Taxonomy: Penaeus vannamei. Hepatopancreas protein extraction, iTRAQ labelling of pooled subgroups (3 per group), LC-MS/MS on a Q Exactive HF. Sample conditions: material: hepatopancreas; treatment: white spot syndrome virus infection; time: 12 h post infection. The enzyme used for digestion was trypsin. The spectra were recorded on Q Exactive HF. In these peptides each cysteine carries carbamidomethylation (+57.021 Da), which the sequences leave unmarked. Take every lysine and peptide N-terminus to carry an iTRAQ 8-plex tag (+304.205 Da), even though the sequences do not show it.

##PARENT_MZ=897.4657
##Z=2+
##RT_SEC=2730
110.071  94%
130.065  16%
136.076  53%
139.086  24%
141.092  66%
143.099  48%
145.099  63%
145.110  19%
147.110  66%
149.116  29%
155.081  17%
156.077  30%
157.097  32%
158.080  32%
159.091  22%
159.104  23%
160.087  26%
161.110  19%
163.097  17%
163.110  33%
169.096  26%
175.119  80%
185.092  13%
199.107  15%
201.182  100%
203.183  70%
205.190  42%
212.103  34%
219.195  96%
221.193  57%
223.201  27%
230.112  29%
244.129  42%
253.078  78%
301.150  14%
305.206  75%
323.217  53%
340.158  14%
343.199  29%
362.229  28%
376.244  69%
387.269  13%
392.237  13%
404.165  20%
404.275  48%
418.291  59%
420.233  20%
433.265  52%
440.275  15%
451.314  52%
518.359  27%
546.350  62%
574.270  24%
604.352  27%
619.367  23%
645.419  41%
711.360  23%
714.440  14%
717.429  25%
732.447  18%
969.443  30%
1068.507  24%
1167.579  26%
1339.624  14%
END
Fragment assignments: 136.08 [Y immonium]; 244.13 [y3]; 301.15 [y4]; 440.28 [a1]; 969.44 [b6]; 1068.51 [b7]; 1167.58 [b8]
Ranking:
#1 YADEADVVIVGGGPAG: 65%
#2 other: 35%